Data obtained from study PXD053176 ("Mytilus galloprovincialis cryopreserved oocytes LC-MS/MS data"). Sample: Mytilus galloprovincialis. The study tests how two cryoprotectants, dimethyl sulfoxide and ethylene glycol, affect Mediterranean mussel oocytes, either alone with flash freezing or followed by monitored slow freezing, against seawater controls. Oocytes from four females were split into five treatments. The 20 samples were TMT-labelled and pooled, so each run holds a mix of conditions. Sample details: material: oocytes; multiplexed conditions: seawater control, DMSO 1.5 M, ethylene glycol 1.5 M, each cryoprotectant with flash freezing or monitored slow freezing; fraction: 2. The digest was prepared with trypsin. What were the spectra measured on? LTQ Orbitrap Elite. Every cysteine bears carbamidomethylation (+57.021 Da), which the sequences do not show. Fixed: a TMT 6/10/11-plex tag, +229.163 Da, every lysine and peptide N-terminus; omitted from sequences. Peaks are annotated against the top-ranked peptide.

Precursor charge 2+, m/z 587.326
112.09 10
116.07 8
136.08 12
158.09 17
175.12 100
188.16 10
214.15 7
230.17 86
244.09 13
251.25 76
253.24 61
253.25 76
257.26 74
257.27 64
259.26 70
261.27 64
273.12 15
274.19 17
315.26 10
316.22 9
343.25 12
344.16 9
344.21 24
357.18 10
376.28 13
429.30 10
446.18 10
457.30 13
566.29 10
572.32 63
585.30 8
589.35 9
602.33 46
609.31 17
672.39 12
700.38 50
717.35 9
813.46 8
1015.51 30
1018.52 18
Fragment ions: 175.12 y1 +R | 602.33 y5 | 717.35 y6 +D | 344.21 b1 +N | 457.30 b2 +I | 572.32 b3 +D | 700.38 b4 +Q | 813.46 b5 +I | 158.09 y1-NH3 | 273.12 y2-NH3 | 344.16 y3-NH3 | 585.30 y5-NH3 | 316.22 a1 | 429.30 a2 | 672.39 a4 | 357.18 int IDQ | 112.09 imm(R-NH3) | 230.17 cleaved tag
Best match: NIDQIADR
Probability: 0.99
Modified residues: only the fixed ones; Elemental formula: C46[13C]4H85N14[15N]O17; Calculated monoisotopic mass: 1172.6352 Da; Matched intensity: 42%; Cleavages seen: 6 of 7; Observed mass: 1172.637 Da; Order taken from the database: A6-D7